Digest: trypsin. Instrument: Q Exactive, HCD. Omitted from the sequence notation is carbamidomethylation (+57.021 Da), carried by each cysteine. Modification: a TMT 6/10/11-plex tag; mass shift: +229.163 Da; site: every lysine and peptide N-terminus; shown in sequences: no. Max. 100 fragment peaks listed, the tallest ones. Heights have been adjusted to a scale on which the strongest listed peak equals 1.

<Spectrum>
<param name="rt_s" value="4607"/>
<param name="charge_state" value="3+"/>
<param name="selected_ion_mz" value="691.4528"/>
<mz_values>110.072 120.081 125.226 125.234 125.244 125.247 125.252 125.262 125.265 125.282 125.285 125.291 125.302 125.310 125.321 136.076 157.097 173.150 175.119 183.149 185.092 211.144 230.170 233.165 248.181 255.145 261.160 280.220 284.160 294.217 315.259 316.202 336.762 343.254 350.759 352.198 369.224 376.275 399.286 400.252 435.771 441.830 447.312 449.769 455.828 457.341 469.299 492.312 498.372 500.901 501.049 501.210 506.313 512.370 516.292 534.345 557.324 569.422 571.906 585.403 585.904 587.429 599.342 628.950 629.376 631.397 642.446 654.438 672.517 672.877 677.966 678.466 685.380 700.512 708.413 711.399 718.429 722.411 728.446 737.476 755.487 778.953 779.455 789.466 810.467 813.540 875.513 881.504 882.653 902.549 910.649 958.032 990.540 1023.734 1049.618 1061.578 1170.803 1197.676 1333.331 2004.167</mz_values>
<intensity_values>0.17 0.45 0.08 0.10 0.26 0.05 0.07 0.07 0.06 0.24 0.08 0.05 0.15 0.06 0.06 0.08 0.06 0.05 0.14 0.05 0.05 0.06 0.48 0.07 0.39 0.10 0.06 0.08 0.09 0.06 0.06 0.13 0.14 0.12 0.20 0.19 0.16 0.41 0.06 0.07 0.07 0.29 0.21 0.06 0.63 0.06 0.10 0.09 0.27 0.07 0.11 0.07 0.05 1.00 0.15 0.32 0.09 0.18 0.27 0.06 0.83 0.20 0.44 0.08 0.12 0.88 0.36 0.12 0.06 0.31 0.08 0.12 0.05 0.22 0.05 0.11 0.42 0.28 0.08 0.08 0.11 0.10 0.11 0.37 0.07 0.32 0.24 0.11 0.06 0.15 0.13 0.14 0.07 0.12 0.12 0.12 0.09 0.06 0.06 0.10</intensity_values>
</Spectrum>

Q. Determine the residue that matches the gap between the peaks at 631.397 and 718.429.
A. For a gap of 87.032, the match is serine (S), with residue mass 87.032.

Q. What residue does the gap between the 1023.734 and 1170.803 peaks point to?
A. The two peaks differ by 147.069; this matches phenylalanine (F), residue mass 147.068.

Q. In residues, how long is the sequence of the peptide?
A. Residues: 13.

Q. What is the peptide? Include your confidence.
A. KIPLLFLASPSAK (0.99)

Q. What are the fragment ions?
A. imm. F at 120.081, int(SP-CO) at 157.097, int(IP-CO) at 183.149, int(SP) at 185.092, int(IP) at 211.144, whole tag at 230.170, int(LF-CO) at 233.165, int(LF) at 261.160, b1++ at 294.217, y4++ at 316.202, b2++ at 350.759, y1+ at 376.275, b3++ at 399.286, y2+ at 447.312, b4++ at 455.828, b5++ at 512.370, y3+ at 534.345, b6++ at 585.904, b1+ at 587.429, y4+ at 631.397, b7++ at 642.446, a2+ at 672.517, b8++ at 677.966, b8++ isotope at 678.466, b2+ at 700.512, y5+ at 718.429, y6+ at 789.466, a4+ at 882.653, y7+ at 902.549, b4+ at 910.649, b5+ at 1023.734, y8+ at 1049.618, b6+ at 1170.803
Apparently also in the isolation window: STRPGVAIADFVIFPPR [z=3] - y1+ at 175.119, y3+ at 369.224, y4+ at 516.292, y5+ at 629.376, y6+ at 728.446, y7+ at 875.513, y8+ at 990.540, y9+ at 1061.578, b10+ at 1197.676